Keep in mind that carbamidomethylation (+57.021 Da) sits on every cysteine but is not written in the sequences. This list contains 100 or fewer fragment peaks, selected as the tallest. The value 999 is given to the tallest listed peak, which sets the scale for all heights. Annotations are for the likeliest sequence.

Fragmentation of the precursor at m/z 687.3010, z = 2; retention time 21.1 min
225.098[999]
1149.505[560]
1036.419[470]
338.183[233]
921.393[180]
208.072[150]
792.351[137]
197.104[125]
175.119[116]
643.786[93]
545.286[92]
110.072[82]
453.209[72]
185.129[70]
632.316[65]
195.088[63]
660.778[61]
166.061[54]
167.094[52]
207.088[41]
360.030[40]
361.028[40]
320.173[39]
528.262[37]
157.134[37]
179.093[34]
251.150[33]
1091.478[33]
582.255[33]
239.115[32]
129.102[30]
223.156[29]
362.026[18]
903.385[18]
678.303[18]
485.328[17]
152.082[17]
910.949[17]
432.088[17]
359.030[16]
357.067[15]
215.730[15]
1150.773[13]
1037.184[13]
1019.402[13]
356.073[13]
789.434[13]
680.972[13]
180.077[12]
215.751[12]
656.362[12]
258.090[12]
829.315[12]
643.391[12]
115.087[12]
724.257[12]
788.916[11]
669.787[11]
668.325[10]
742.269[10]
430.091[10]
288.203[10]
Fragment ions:
110.072  imm(H)
175.119  y1
197.104  a2
207.088  b2-H2O
223.156  int HL-CO
225.098  b2
251.150  int HL
258.090  int PC
288.203  y2
320.173  b3-H2O
338.183  b3
453.209  b4
528.262  y4-NH3
545.286  y4
582.255  b5
632.316  y5
643.786  y10 2+
792.351  y6
829.315  b7
903.385  y7-H2O
921.393  y7
1019.402  y8-NH3
1036.419  y8
1149.505  y9
Proposed peptides:
#1 SHLDECSPCLR (0.99)
Modifications: only the fixed ones
Elemental formula: C54H88N18O20S2
Mass error: +0.8 ppm
Bonds covered: 9 of 10
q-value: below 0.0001
From protein: Anti-sigma factor (Partial) (FRAAL6009, Q0RD40)
Location: 23-33
Taxon: Frankia alni
Precursor neutral mass: 1372.587 Da
Order not fixed by the main ion series: P8-C9

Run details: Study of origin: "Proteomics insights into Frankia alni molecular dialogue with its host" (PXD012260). Material from Frankia alni ACN14a was analysed. Conditions of this sample: strain: ACN14a. enzyme=trypsin. Note that the instrument was Q Exactive.